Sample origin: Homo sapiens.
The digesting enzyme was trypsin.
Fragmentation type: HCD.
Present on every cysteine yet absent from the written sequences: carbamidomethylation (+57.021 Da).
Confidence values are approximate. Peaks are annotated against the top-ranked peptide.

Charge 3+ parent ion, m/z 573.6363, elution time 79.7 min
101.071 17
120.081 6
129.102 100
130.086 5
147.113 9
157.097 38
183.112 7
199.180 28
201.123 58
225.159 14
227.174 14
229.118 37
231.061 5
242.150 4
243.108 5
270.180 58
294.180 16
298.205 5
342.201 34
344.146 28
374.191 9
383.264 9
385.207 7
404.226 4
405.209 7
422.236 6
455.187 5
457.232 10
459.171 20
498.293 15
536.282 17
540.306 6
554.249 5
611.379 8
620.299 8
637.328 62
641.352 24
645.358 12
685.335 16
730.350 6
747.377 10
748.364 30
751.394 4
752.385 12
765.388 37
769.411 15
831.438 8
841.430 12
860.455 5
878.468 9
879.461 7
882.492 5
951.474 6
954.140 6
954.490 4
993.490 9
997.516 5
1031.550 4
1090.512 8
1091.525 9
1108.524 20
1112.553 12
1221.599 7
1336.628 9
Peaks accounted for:
129.102 → a2
637.328 → y5
270.180 → b3
201.123 → int(LD-CO)
157.097 → b2
765.388 → y6
229.118 → int(LD)
342.201 → int(LLD)
748.364 → y6-NH3
344.146 → int(DID)
199.180 → int(LL-CO)
1108.524 → y9
459.171 → int(DIDD)
101.071 → Q immonium
536.282 → y4
294.180 → y2
498.293 → b5
227.174 → int(LL)
841.430 → b8
747.377 → y6-H2O
878.468 → y7
993.490 → y8
1091.525 → y9-H2O 13C
383.264 → b4
1336.628 → y11
147.113 → y1
374.191 → y6-H2O²⁺
1090.512 → y9-H2O
831.438 → y14²⁺
611.379 → b6
620.299 → y5-NH3
405.209 → y3-NH3
1221.599 → y10
422.236 → y3
120.081 → F immonium
860.455 → y7-H2O
243.108 → int(NQ)
231.061 → int(DD)
130.086 → y1-NH3
404.226 → y3-H2O
242.150 → int(LQ)
ID: GVLLDIDDLQTNQFK [99%]
Precursor error: -0.9 ppm
Cleavages seen: 14 of 14
Species: Homo sapiens
Precursor neutral mass: 1717.887 Da